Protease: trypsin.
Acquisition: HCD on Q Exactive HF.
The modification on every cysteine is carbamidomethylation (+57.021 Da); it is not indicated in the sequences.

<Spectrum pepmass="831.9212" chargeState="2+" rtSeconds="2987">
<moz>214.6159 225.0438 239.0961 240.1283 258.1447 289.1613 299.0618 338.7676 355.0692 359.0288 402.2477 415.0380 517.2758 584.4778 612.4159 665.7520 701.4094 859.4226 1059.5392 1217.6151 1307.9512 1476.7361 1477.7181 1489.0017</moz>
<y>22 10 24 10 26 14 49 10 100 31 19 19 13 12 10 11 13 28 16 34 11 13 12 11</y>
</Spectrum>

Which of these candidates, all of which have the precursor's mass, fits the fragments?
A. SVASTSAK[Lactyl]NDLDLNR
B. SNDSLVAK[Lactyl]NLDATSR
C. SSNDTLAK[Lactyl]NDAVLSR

A: SVASTSAK[Lactyl]NDLDLNR. Matching the b and y ions to the spectrum gives 8 for A, 0 for B and 0 for C.

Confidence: highly likely
Matched peaks: 1217.62 (y10), 859.42 (y7), 258.14 (b3), 402.25 (y3), 1059.54 (y8), 289.16 (y2), 517.28 (y4), 1476.74 (y13)